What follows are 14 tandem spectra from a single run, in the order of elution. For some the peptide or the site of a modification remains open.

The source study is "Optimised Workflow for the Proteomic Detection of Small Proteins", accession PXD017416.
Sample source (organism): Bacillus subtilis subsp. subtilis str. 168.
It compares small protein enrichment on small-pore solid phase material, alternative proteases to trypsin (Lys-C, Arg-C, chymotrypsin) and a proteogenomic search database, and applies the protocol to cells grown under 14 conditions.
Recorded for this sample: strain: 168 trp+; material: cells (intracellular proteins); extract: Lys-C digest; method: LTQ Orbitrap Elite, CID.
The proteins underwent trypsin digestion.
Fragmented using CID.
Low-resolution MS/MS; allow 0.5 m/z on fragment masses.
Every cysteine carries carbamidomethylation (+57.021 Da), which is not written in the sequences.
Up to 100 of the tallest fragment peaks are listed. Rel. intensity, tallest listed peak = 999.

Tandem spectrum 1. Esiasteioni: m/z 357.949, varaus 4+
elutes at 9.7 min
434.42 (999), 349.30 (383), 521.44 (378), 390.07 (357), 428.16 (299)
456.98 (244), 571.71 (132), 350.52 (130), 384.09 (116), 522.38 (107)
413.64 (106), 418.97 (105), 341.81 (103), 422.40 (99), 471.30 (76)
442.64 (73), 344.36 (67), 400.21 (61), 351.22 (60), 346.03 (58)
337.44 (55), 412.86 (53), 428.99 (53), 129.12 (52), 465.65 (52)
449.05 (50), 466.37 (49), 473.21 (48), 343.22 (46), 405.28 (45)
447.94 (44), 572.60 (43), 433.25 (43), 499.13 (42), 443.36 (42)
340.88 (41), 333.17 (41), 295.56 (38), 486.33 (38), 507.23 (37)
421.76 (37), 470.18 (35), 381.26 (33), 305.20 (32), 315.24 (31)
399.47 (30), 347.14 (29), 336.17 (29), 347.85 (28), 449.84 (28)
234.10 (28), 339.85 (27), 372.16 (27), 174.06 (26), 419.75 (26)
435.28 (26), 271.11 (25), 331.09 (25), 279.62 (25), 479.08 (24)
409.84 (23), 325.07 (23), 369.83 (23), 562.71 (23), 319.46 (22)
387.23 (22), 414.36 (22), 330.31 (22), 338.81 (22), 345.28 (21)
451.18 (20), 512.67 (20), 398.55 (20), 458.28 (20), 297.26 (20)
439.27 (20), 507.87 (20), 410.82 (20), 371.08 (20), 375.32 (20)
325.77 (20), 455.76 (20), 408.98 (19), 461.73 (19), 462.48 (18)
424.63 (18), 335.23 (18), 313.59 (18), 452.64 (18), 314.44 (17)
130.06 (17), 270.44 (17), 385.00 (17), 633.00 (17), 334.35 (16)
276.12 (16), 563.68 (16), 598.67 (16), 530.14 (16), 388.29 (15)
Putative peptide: unknown
Neutral mass: 1427.767 Da

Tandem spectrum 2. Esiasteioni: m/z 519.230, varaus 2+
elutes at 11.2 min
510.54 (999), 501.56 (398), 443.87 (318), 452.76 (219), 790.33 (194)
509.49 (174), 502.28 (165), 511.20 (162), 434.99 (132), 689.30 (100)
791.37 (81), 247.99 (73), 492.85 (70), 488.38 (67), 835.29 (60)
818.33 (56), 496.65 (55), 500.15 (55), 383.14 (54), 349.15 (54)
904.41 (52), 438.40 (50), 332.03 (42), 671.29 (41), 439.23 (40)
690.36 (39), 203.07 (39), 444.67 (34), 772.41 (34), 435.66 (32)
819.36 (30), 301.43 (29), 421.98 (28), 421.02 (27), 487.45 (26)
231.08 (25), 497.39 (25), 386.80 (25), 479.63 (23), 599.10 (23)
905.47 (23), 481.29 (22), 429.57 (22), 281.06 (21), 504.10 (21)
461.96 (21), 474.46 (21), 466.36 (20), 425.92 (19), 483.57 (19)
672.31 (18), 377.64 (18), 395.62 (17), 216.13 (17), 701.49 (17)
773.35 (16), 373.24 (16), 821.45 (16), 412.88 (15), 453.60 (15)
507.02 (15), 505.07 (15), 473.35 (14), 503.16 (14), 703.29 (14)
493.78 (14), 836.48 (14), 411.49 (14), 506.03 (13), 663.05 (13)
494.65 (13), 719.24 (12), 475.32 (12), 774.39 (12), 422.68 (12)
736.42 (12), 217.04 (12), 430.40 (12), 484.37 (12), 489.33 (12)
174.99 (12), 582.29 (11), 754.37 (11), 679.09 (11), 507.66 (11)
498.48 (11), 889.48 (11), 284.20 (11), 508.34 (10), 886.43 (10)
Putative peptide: not identified
Neutral mass: 1036.445 Da

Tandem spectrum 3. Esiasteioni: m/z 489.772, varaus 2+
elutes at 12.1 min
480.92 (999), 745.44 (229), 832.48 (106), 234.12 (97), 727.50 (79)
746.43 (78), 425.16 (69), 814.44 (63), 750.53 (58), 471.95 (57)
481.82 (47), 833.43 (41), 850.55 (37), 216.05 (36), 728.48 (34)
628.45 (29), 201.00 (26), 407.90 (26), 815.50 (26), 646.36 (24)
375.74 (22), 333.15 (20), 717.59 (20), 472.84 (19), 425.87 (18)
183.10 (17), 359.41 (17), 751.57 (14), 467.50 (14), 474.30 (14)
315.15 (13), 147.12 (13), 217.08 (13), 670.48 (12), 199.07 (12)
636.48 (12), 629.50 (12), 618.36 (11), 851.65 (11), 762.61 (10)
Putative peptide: EVNRFVSK, probable
Intensity explained: 78%
Neutral mass: 977.529 Da
Assigned peaks: 147.12 y1 | 234.12 y2 | 333.15 y3 | 750.53 y6 | 375.74 y6 2+ | 646.36 b5 | 745.44 b6 | 832.48 b7 | 628.45 b5-H2O | 727.50 b6-H2O | 814.44 b7-H2O | 201.00 a2 | 480.92 precursor-H2O 2+ | 629.50 b5-H2O 13C | 746.43 b6 13C | 751.57 y6 13C | 833.43 b7 13C

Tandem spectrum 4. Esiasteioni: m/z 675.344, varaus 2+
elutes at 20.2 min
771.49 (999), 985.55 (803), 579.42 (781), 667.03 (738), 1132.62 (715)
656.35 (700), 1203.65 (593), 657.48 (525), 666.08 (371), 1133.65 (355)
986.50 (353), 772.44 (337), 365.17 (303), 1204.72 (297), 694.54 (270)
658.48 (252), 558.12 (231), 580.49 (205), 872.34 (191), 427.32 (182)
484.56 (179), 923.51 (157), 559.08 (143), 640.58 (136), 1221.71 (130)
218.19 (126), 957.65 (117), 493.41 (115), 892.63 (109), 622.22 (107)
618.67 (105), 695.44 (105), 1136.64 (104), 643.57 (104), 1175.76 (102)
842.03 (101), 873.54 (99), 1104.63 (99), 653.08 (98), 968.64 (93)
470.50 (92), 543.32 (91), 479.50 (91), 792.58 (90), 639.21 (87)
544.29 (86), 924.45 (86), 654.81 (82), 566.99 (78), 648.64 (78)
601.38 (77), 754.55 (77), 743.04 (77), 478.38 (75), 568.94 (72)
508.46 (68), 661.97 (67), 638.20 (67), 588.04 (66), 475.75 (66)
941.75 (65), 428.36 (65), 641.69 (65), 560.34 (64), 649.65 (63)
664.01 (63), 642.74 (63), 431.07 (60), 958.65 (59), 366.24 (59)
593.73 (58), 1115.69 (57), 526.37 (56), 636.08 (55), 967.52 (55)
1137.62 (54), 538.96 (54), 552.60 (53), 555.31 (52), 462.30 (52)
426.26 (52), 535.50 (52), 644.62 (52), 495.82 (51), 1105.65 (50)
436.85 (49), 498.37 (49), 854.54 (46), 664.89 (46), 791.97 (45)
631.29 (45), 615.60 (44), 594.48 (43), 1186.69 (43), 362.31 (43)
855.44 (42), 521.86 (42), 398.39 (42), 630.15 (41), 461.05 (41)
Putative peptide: no confident match
Neutral mass: 1348.673 Da

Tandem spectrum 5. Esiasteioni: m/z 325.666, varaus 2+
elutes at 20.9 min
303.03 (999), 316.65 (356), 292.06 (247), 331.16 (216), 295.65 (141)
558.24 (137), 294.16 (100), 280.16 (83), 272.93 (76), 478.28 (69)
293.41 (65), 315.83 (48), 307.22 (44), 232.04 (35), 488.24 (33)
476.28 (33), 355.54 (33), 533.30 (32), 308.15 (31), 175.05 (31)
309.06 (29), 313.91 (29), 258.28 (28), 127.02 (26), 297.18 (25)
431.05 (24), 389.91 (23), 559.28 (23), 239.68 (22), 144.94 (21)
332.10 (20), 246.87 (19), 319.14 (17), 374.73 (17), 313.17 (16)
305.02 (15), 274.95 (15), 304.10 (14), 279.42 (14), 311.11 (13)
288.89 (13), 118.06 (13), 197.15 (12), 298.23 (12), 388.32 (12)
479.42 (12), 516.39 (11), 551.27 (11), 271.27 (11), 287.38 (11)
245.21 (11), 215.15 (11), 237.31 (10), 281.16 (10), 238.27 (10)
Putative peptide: no reliable match
Neutral mass: 649.317 Da

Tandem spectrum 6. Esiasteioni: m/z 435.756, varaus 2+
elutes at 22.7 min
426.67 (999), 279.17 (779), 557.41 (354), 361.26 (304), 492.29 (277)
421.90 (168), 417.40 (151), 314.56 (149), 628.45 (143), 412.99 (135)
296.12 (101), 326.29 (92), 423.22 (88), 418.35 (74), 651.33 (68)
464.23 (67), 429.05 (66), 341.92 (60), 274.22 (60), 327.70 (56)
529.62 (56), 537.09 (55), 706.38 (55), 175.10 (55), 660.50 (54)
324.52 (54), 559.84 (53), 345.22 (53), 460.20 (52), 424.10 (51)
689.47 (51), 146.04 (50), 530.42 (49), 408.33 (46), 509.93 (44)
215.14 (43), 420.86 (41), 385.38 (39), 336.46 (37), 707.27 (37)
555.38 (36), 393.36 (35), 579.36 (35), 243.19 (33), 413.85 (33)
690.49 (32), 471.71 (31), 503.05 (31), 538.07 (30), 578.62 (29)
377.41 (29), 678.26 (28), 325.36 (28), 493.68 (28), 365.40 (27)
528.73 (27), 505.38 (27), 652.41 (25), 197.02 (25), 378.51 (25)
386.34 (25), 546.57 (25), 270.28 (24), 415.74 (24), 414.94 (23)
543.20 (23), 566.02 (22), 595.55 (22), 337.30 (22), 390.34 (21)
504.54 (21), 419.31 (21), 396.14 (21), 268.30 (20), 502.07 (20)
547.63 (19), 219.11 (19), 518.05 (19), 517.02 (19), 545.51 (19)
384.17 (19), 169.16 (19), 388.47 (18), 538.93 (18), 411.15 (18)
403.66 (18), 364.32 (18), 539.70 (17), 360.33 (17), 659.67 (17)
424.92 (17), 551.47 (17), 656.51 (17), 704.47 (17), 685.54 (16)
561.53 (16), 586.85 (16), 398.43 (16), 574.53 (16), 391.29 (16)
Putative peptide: EIAPVSVR, probable
Intensity explained: 52%
Neutral mass: 869.497 Da
Assigned peaks: 175.10 y1 | 274.22 y2 | 361.26 y3 | 557.41 y5 | 279.17 y5 2+ | 628.45 y6 | 314.56 y6 2+ | 243.19 b2 | 296.12 b3-H2O | 393.36 b4-H2O | 492.29 b5-H2O | 579.36 b6-H2O | 215.14 a2 | 426.67 precursor-H2O 2+

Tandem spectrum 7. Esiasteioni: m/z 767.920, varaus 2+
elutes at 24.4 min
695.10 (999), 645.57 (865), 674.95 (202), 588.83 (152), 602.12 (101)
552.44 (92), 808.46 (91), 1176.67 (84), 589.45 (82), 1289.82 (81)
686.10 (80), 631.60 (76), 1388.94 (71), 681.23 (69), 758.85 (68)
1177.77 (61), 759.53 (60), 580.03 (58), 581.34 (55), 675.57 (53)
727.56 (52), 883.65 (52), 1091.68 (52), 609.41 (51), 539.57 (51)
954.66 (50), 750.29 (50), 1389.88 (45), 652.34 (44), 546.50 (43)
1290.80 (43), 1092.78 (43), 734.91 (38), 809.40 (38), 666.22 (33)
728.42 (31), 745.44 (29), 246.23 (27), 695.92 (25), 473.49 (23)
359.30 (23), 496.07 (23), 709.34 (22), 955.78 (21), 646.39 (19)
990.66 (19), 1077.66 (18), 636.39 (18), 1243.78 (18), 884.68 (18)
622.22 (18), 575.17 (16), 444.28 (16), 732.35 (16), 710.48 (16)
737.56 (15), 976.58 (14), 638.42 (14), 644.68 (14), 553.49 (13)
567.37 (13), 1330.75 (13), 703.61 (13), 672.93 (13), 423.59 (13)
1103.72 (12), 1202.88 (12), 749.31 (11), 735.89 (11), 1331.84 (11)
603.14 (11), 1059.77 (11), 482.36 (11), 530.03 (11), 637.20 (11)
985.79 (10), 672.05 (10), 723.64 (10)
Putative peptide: unknown
Neutral mass: 1533.825 Da

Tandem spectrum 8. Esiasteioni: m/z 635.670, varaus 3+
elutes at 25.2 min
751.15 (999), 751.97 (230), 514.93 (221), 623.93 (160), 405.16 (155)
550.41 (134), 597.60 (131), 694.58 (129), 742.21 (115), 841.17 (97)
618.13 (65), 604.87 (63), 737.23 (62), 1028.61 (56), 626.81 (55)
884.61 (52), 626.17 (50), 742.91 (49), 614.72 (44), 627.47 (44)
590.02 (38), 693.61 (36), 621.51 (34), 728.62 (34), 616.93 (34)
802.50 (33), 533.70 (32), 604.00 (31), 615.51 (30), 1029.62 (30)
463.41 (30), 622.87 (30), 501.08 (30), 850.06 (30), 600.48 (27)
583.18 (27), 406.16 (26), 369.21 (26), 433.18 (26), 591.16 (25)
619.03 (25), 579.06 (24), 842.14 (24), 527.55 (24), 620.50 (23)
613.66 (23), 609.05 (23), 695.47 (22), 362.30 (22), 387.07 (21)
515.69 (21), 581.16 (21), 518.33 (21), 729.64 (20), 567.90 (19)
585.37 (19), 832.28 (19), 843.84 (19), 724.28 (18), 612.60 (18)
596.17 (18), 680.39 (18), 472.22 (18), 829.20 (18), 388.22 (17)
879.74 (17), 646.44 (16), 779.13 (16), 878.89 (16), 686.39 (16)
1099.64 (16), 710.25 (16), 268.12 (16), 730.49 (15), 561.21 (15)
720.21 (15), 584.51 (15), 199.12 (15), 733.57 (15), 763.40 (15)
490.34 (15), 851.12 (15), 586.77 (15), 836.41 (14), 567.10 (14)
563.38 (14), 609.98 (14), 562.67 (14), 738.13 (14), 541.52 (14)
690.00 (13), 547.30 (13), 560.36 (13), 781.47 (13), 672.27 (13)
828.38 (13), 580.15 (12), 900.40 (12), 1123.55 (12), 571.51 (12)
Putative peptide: no reliable match
Neutral mass: 1903.988 Da

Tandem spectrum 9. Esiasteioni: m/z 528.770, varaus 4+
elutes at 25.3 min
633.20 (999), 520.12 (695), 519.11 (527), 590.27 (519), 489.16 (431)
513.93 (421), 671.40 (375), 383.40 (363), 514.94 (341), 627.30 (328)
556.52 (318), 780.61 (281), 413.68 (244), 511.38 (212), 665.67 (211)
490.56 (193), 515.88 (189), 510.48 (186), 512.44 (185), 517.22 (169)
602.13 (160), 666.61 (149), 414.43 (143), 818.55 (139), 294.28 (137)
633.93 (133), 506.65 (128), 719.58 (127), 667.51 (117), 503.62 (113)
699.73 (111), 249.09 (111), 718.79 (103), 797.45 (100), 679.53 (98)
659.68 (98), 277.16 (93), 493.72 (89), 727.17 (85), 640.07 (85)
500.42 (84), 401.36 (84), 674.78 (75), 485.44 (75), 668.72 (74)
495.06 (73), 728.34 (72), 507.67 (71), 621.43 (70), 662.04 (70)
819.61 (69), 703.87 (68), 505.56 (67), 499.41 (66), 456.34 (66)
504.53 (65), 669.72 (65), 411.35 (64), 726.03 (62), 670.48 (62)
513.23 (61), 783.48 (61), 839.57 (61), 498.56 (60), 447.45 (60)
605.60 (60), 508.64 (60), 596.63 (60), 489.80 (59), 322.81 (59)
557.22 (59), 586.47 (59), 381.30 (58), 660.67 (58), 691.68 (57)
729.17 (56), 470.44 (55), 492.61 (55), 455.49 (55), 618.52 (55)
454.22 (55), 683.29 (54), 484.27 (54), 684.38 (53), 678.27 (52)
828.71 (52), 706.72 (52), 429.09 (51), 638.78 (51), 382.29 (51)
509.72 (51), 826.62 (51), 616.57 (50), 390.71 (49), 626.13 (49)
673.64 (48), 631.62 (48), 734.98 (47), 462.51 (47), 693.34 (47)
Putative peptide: no peptide assigned
Neutral mass: 2111.051 Da

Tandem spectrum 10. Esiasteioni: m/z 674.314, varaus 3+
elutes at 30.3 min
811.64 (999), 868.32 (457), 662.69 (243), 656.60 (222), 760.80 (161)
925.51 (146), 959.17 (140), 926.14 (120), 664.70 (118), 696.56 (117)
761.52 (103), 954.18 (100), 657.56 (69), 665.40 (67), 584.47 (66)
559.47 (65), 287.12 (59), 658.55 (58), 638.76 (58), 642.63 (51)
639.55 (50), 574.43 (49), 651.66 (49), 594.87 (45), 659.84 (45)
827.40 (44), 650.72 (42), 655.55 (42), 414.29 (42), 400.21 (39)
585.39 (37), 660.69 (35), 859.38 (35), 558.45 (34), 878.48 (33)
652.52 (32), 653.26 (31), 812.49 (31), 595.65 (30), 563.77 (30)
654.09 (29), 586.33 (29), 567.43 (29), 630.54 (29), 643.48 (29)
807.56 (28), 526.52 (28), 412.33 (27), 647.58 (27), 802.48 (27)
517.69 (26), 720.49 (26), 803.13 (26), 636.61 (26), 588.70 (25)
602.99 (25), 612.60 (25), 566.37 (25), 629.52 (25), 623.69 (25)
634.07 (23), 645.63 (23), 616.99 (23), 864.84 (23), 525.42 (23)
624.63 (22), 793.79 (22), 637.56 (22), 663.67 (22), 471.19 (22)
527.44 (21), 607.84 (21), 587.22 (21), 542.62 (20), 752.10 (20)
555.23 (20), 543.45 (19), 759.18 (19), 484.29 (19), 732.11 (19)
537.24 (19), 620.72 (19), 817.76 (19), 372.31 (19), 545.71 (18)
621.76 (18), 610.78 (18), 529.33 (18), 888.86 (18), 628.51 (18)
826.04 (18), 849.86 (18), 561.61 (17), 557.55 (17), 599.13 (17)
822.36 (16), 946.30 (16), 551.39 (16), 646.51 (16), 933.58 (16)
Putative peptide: no confident match
Neutral mass: 2019.920 Da

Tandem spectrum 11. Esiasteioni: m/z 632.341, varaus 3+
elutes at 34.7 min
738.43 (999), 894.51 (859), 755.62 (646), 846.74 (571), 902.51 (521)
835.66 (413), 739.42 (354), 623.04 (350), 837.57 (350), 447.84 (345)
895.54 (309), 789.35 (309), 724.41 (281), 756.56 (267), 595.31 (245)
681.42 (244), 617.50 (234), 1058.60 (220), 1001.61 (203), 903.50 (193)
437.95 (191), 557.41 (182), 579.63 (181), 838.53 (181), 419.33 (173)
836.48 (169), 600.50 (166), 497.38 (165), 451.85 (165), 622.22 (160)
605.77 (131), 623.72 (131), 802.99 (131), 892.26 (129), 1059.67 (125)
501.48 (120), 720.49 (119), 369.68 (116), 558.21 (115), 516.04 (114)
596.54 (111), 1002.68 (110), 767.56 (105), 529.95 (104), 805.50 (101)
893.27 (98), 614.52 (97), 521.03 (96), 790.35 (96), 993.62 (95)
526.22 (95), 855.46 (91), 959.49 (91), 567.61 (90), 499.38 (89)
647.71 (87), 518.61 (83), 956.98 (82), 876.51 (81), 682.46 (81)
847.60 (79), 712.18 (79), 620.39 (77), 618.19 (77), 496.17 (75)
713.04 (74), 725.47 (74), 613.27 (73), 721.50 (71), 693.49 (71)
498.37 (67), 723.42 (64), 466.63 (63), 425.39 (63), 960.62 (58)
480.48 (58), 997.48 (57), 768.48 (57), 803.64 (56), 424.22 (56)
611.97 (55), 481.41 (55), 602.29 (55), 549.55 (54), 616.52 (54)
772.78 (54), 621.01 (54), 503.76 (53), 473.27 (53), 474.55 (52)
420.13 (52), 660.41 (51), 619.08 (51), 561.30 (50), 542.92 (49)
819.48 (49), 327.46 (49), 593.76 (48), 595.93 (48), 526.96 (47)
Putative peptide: no peptide assigned
Neutral mass: 1894.001 Da

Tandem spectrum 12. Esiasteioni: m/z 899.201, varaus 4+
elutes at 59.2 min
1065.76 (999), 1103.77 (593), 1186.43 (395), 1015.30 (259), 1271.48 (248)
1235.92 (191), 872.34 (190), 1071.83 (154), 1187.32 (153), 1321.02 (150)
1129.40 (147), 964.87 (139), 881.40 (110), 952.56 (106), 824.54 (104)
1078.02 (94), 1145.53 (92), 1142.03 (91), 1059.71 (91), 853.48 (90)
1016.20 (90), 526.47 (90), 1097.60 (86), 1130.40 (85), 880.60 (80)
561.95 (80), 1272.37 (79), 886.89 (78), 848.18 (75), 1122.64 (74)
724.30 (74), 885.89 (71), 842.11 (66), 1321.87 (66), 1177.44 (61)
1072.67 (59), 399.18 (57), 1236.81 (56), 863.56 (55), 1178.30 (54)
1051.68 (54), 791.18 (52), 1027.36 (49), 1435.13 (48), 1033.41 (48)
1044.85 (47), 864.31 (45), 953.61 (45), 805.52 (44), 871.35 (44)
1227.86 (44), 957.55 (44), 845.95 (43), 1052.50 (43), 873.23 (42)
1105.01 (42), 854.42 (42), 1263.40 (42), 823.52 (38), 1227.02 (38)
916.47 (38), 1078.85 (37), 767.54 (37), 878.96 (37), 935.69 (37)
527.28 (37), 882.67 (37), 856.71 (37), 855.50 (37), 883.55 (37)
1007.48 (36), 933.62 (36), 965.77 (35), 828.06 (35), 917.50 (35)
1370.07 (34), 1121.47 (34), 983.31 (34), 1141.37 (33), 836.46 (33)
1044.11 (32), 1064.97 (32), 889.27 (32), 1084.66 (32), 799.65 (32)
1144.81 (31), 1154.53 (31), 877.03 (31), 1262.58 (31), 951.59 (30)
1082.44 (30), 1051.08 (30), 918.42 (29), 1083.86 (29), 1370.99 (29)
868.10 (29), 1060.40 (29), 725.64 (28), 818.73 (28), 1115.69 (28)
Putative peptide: none found
Neutral mass: 3592.775 Da

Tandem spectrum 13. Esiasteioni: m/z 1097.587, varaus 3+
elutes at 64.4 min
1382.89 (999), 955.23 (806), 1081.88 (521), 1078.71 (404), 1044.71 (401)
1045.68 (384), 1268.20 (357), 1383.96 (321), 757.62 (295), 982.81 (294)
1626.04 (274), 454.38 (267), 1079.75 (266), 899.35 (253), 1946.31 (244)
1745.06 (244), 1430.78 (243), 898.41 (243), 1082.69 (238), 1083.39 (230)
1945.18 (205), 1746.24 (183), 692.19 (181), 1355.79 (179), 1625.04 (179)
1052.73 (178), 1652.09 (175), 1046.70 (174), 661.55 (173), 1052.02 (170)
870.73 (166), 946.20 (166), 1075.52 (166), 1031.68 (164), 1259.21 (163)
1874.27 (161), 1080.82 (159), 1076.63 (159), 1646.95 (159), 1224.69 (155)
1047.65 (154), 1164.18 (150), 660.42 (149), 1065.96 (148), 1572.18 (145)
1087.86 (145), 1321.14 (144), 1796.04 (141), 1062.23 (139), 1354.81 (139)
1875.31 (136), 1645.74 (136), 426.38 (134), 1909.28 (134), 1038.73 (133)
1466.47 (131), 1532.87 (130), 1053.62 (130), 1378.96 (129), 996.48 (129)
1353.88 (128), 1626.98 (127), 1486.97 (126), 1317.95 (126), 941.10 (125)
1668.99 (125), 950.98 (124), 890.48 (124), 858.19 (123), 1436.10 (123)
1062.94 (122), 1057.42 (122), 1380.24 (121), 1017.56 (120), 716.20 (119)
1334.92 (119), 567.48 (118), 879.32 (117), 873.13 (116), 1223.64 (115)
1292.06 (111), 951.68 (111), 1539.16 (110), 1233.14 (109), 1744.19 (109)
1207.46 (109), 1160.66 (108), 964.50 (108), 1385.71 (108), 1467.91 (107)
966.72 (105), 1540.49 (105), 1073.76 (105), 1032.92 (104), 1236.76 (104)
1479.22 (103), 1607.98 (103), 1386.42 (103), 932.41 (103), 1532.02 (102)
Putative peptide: KLPQVDAPDFDQILSQLPTADQLPDIATIK, probable
Intensity explained: 22%
Neutral mass: 3289.739 Da
Assigned peaks: 660.42 y6 | 757.62 y7 | 870.73 y8 | 1382.89 y13 | 1164.18 y21 2+ | 964.50 b9 | 1796.04 b16 | 898.41 b16 2+ | 955.23 b17 2+ | 1081.88 y20-H2O 2+ | 1467.91 b13 or y27-H2O 2+ | 1383.96 y13 13C

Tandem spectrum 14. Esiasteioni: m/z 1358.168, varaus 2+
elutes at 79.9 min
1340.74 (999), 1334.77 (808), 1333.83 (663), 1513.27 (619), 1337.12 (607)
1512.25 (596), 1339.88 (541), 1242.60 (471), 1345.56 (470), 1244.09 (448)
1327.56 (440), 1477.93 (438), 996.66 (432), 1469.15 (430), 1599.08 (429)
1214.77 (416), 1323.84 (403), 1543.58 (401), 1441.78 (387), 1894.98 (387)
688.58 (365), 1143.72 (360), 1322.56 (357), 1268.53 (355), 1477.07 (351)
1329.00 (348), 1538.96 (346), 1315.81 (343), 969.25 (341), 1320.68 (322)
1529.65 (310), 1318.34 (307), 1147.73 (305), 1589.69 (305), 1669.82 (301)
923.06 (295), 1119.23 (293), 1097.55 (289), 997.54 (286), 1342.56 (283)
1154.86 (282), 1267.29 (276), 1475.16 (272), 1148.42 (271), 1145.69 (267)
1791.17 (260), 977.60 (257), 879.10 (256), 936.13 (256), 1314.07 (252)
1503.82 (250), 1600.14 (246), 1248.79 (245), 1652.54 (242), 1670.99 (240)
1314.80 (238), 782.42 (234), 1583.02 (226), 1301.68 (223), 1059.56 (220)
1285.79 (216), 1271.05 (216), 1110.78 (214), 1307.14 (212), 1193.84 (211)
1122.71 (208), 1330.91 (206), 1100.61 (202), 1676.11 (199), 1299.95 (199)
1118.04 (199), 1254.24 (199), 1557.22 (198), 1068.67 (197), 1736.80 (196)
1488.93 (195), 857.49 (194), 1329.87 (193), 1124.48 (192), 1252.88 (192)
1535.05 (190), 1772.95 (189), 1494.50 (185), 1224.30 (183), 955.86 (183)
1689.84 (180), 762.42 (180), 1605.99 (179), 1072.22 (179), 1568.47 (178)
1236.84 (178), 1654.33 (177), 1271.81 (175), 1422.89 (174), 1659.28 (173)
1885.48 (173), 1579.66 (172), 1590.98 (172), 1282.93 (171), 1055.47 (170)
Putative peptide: none found
Neutral mass: 2714.321 Da